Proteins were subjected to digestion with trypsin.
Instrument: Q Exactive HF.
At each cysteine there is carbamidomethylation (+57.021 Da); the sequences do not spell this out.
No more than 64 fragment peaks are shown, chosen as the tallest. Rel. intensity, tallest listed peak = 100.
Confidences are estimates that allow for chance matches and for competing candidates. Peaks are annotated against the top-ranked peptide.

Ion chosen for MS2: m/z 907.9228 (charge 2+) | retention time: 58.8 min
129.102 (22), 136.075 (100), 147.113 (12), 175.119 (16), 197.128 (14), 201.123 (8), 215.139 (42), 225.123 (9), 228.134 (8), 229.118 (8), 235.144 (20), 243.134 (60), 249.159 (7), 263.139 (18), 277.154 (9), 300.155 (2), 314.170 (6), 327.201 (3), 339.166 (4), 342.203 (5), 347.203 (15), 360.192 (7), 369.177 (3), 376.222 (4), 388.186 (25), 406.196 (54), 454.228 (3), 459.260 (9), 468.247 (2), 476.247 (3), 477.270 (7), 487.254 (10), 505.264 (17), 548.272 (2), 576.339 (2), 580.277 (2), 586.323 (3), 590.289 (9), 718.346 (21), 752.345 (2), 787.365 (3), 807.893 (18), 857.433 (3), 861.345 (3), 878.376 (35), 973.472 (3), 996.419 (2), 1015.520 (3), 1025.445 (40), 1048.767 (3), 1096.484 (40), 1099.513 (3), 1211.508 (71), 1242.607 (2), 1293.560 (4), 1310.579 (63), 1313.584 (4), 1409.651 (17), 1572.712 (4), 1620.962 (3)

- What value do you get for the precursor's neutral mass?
  In daltons, 1813.831, from (m/z − 1.00728) × 2.

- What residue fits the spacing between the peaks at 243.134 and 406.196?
  The peaks are 163.062 apart, matching tyrosine (Y) with residue mass 163.063.

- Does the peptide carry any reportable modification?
  No, none to report.

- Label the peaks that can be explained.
  175.12 y1+, 347.20 y3+, 476.25 y4+, 590.29 y5+, 718.35 y7+, 878.38 y8+, 1025.45 y9+, 1096.48 y10+, 1211.51 y11+, 1310.58 y12+, 1409.65 y13+, 1572.71 y14+, 243.13 b2+, 406.20 b3+, 505.26 b4+, 861.35 y8-NH3+, 1293.56 y12-NH3+, 225.12 b2-H2O+, 388.19 b3-H2O+, 487.25 b4-H2O+, 586.32 b5-H2O+, 215.14 a2+, 477.27 a4+, 235.14 internal-YV-CO, 249.16 internal-LY-CO, 263.14 internal-YV, 277.15 internal-LY, 314.17 internal-VVD, 376.22 internal-LYV, 136.08 Y immonium

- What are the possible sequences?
  1. ELYVVDAFCGANEATR (prob. 99%)

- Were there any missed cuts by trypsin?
  None were missed.

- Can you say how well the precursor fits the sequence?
  The calculated m/z is 907.9225, so the error is +0.3 ppm.

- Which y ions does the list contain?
  y1, y3, y4, y5, y7, y8, y9, y10, y11, y12, y13 and y14.